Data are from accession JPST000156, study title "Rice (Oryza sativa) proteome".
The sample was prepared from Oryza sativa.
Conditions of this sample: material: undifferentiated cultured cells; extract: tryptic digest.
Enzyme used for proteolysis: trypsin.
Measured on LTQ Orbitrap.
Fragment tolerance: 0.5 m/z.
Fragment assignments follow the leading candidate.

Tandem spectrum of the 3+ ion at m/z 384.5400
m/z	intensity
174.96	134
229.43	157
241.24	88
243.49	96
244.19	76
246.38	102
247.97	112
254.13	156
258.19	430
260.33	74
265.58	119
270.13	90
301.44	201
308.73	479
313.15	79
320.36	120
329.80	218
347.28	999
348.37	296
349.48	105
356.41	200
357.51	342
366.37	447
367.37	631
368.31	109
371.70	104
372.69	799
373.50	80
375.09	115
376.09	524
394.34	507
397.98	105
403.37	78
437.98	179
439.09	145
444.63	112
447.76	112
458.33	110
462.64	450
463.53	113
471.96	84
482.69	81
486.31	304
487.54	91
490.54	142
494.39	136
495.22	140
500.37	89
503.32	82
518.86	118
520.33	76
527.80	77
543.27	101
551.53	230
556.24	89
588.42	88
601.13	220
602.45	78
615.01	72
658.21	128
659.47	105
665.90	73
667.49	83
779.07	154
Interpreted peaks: 260.33 y2, 347.28 y3, 494.39 y4, 447.76 y8++, 258.19 b2, 486.31 b4, 301.44 b5++, 329.80 b6++, 403.37 b7++, 503.32 b9++, 394.34 b7-H2O++, 458.33 a4
Candidate: TRVEDGFSLK, 99%
PTMs: none; Chemical formula: C50H82N14O17; Theoretical neutral mass: 1150.5982 Da; Error: -0.1 ppm; Bonds covered: 7 of 9; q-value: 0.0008; Source protein: Os01g0876900 protein (Os01g0876900, Q8L4C2)